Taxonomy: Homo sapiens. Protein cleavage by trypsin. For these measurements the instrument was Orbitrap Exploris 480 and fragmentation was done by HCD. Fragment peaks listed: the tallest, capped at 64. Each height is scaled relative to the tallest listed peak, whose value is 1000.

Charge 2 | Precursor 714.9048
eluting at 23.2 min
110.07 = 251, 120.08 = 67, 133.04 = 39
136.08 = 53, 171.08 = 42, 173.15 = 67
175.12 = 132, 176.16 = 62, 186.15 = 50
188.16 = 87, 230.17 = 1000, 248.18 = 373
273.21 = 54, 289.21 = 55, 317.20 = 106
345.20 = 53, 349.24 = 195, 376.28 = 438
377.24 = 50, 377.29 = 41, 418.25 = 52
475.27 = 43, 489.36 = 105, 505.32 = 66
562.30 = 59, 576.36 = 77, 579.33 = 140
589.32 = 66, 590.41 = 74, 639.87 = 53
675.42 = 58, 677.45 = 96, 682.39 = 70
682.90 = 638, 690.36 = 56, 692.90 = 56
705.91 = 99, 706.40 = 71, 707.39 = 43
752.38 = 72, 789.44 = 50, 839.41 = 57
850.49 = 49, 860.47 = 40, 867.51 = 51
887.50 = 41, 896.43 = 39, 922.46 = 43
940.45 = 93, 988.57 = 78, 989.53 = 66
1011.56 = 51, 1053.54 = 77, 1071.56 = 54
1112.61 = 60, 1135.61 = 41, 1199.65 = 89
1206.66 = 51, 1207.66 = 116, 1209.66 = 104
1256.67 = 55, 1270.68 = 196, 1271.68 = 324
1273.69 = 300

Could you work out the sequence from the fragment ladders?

A neutral mass of 1427.795 Da follows from the precursor at m/z 714.9048 with charge 2+.

The y-ion series, read from the C-terminus, with a start of 19.018 (water plus a proton):
y1 376.28: +357.26 = K(+229.16)
y2 489.36: +113.08 = L/I
y3 590.41: +101.05 = T
y4 677.45: +87.04 = S
y5 867.51: +190.06 = W(+3.99)
y7 1011.56: +144.05 = perhaps G + S (order unknown)
y8 1112.61: +101.05 = T
Beyond the last y ion, up to the whole peptide (MH+): 316.19 = S with the terminal +229.16

Reading the b ions from the N-terminus, with a proton (1.007) as the start:
b1 317.20: +316.19 = S with the terminal +229.16
b2 418.25: +101.05 = T
b3 475.27: +57.02 = G
b4 562.30: +87.03 = S
b5 752.38: +190.08 = W(+3.99)
b6 839.41: +87.03 = S
b7 940.45: +101.04 = T
b8 1053.54: +113.09 = L/I
Subtracting water and the last b ion from MH+: 357.25 = K(+229.16)

The spectrum matches [TMT6plex]-STGSW[Trp->Kynurenin]STLK[TMT6plex], whose calculated mass is 1427.803 Da. Caveat: nothing in these steps tells L from I.

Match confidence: probable, 90%
Explained peaks:
whole tag: 230.17
a1: 289.21
b1: 317.20
y1: 376.28
b2: 418.25
b3: 475.27
y2: 489.36
b4: 562.30
y3: 590.41
y4: 677.45
prec-H2O++: 705.91
prec-NH3++: 706.40
b5: 752.38
b6: 839.41
y5-NH3: 850.49
y5: 867.51
b7-H2O: 922.46
b7: 940.45
y7: 1011.56
b8: 1053.54
y8: 1112.61